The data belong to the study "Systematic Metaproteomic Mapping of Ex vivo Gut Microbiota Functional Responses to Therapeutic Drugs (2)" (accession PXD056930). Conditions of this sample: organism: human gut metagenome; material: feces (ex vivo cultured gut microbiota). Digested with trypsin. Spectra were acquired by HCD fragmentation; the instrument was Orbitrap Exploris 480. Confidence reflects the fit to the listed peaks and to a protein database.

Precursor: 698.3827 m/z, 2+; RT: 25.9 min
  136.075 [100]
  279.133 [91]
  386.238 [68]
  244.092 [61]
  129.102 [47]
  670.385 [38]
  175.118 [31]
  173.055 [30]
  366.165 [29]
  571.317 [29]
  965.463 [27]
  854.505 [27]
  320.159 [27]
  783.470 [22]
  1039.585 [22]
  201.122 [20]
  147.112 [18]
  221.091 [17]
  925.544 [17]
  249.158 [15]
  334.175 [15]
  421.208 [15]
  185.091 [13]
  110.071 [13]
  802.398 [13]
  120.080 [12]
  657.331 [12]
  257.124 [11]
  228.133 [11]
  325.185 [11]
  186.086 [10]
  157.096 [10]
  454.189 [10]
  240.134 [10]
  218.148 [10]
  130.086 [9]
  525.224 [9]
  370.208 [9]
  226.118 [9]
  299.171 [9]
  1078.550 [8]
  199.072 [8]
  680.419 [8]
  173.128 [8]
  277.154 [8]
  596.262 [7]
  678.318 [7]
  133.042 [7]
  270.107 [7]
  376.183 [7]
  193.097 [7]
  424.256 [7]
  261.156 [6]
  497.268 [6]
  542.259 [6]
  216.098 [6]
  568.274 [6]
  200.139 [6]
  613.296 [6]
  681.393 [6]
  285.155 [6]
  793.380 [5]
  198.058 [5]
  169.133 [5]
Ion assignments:
- y4, 386.24
- b3, 244.09
- y1-18, 129.10
- y7, 670.39
- b2, 173.06
- y6, 571.32
- y9, 854.51
- y8, 783.47
- y11, 1039.59
- y2-17, 201.12
- y1, 147.11
- y10, 925.54
- int NAA, 257.12
- b5-17, 454.19
- int PAA, 240.13
- y2, 218.15
- y1-17, 130.09
- b6-17, 525.22
- int ALNA, 370.21
- int ALN, 299.17
- b7-17, 596.26
- y5-17, 497.27
- b6, 542.26
- a3, 216.10
- y2-18, 200.14
- b7, 613.30
- int VGQ, 285.16
Proposed peptide: N[+0.9840]GALNAAIVGQPAAK (0.95)
Modifications: deamidation on N1
Molecular formula: C60H102N18O20
Precursor error: -0.7 ppm
Bonds covered: 11 of 14
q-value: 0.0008
Order not fixed by the main ion series: N1-G2, G10-Q11, P12-A13